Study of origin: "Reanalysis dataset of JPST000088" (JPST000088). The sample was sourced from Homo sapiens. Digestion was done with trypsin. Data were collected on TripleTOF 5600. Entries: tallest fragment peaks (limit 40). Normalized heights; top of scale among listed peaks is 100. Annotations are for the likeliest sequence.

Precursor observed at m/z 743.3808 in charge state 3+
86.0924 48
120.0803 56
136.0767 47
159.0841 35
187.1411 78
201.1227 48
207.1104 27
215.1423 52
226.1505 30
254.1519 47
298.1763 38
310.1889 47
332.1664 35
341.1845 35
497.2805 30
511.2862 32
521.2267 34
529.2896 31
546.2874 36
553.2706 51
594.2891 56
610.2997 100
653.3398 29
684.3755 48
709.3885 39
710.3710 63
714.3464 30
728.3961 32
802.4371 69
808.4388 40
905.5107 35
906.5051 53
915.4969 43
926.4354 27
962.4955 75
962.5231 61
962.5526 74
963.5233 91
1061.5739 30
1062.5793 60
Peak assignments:
553.2706: y4
610.2997: y5
808.4388: y7
962.5231: y9
1061.5739: y10
215.1423: b2
546.2874: b5
298.1763: b3-H2O
728.3961: b7-H2O
187.1411: a2
254.1519: int(VGP)
332.1664: int(TMV)
120.0803: imm. F
136.0767: imm. Y
Sequences that fit:
1. TLTMVSLGC[Carbamidomethyl]GFVGPVVGGWYK (prob. 90%)
Mods: carbamidomethylation on C9 | Formula: C103H158N24O27S2 | Monoisotopic mass: 2227.1170 Da | Mass error: +1.6 ppm | Explained intensity: 37% | From protein: Mitochondrial inner membrane protein Mpv17 (MPV17, P39210) | Protein's organism: Homo sapiens | Stretches of unproven order: T1-L2, T3-V5, S6-F11, G13-P14, G18-K21